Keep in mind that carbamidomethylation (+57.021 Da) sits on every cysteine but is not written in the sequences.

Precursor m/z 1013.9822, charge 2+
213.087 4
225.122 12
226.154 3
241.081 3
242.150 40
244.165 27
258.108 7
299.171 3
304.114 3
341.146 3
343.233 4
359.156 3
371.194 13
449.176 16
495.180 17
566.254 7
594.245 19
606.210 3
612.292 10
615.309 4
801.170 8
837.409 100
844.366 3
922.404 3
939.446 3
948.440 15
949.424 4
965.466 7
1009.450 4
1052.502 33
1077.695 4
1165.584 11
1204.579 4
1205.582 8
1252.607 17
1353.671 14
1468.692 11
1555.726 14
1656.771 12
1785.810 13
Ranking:
1) LQETSDTSLSQPQN[-17.0265]GDVPK, probability 65%
Precursor neutral mass: 2025.950 Da
Ions assigned:
213.087 4 unassigned
225.122 12 b2-NH3
226.154 3 y2-H2O
241.081 3 unassigned
242.150 40 b2
244.165 27 y2
258.108 7 int(QE)
299.171 3 unassigned
304.114 3 int(TSD)
341.146 3 int(QET-H2O)
343.233 4 y3
359.156 3 int(QET)
371.194 13 b3
449.176 16 unassigned
495.180 17 int(PQN[-17.0265]GD)
566.254 7 unassigned
594.245 19 unassigned
606.210 3 unassigned
612.292 10 y6
615.309 4 unassigned
801.170 8 unassigned
837.409 100 y8
844.366 3 b8-H2O
922.404 3 unassigned
939.446 3 unassigned
948.440 15 y9-NH3
949.424 4 unassigned
965.466 7 y9
1009.450 4 unassigned
1052.502 33 y10
1077.695 4 unassigned
1165.584 11 y11
1204.579 4 unassigned
1205.582 8 unassigned
1252.607 17 y12
1353.671 14 y13
1468.692 11 y14
1555.726 14 y15
1656.771 12 y16
1785.810 13 y17

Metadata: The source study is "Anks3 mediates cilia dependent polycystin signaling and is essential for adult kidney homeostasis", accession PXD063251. In terms of species, the sample is from Mus musculus. Sample details: strain: Pkd1 flox/flox; Pax8rtTA; TetOCre; material: primary kidney cell culture; extract: anti-Anks3 immunoprecipitate, 75 kDa gel band. The proteins were cleaved with trypsin. MS used: Q Exactive Plus.